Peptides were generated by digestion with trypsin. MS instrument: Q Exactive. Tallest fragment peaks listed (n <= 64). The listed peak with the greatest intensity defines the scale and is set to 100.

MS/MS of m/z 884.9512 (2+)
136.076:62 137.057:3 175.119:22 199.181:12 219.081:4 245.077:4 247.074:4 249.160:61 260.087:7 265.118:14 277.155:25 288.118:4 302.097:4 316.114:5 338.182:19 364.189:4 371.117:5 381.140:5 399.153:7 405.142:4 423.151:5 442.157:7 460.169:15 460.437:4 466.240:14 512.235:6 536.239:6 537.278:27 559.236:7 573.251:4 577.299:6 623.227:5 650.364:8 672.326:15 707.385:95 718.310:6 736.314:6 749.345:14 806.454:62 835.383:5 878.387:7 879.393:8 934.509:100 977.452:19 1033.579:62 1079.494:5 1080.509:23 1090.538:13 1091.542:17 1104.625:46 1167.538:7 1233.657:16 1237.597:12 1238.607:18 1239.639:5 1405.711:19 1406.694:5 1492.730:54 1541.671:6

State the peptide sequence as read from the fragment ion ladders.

The precursor m/z of 884.9512 at charge 2+ translates to a neutral mass of 1767.888 Da.

y series (read from the C-terminus; start 19.018, water plus a proton):
y1 175.119: +156.101 = R
y2 338.182: +163.063 = Y
y3 466.240: +128.058 = Q
y4 537.278: +71.038 = A
y5 650.364: +113.086 = L/I
y6 707.385: +57.021 = G
y7 806.454: +99.069 = V
y8 934.509: +128.055 = Q
y9 1033.579: +99.070 = V
y10 1104.625: +71.046 = A
y11 1233.657: +129.032 = E
y13 1405.711: +172.054 = possibly D + G (order not shown)
y14 1492.730: +87.019 = S
From the final y ion to the full peptide (MH+): 276.17 = possibly L/I + Y (order not shown)

b series, N-terminal end first, starting from the mass of a proton (1.007):
b2 277.155: +276.148 = possibly L/I + Y (order not shown)
b3 364.189: +87.034 = S
b5 536.239: +172.050 = possibly D + G (order not shown)
b7 736.314: +200.075 = possibly A + E (order not shown)
b8 835.383: +99.069 = V

From these steps alone: (276.148 Da)S(172.050 Da)EAVQVGLAQYR. Any L could be I.

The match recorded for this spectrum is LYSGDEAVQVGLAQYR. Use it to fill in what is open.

- LY: calculated 276.147, observed 276.148
- GD: calculated 172.048, observed 172.050
Whole peptide: calculated 1767.879 Da, measured 1767.888.

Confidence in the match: 0.99
Fragment matches: imm Y = 136.076, y1 = 175.119, internal DE = 245.077, a2 = 249.160, internal SGD = 260.087, b2 = 277.155, internal GDE = 302.097, internal DEA = 316.114, y2 = 338.182, b3 = 364.189, internal YSGD = 423.151, y3 = 466.240, b5 = 536.239, y4 = 537.278, y5 = 650.364, y6 = 707.385, b7-H2O = 718.310, b7 = 736.314, y7 = 806.454, b8 = 835.383, y8 = 934.509, y9 = 1033.579, y10 = 1104.625, y11 = 1233.657, y13 = 1405.711, y14 = 1492.730
Apparently also in the isolation window: EGTELFIVEGDSAGGSAK [z=2] - b3 = 288.118, y9 = 749.345, y10 = 878.387, y11 = 977.452, y12 = 1090.538